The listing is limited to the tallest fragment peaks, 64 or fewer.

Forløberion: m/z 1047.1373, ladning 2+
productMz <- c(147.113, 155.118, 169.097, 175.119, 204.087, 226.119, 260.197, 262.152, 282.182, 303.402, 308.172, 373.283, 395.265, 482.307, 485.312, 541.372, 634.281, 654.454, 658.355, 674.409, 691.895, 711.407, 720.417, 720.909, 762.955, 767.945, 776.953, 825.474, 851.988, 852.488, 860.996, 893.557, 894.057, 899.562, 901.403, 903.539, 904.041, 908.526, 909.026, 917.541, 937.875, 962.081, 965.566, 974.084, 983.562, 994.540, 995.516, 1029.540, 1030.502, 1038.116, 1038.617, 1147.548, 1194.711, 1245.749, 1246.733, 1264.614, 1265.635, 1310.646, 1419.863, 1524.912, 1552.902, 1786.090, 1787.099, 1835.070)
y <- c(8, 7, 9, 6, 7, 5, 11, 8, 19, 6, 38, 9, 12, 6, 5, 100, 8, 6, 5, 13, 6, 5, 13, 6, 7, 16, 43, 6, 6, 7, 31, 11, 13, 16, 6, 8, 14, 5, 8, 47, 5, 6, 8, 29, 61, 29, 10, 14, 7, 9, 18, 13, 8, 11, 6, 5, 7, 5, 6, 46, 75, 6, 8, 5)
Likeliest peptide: VAHPIRPKPPSATSIPAILK
Probability correct: 99%
Mods: none | Elemental formula: C97H165N27O24 | Precursor error: +3.8 ppm | Bond coverage: 10 of 19 | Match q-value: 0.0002 | Protein: Pre-mRNA-processing factor 19 (PRPF19, Q9UMS4) | Residues: 57-76 | Species: Homo sapiens | Precursor neutral mass: 2092.260 Da | Order not shown by the fragments: V1-A2, P4-R6, P7-K8, P9-S14
Fragment assignments:
y1 147.113
y2 260.197
y3 373.283
y5 541.372
y6 654.454
y12 1194.711
y14 1419.863
y17 1786.090
y17(2+) 893.557
y18(2+) 962.081
b3 308.172
b6 674.409
b8 899.562
b14(2+) 720.417
b15 1552.902
b15(2+) 776.953
b16(2+) 825.474
b17(2+) 860.996
b18(2+) 917.541
b19(2+) 974.084
b14-H2O(2+) 711.407
b15-H2O(2+) 767.945
b17-H2O(2+) 851.988
b17-NH3(2+) 852.488
b18-H2O(2+) 908.526
b18-NH3(2+) 909.026
b19-NH3(2+) 965.566
a15 1524.912
parent-H2O(2+) 1038.116
parent-NH3(2+) 1038.617
internal PA 169.097
internal IPA 282.182
internal IPAI 395.265
y17(2+) isotope 894.057
y17 isotope 1787.099

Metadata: Species of origin: Homo sapiens. Protease: trypsin. Fragmentation was carried out by HCD, with Q Exactive HF as the instrument.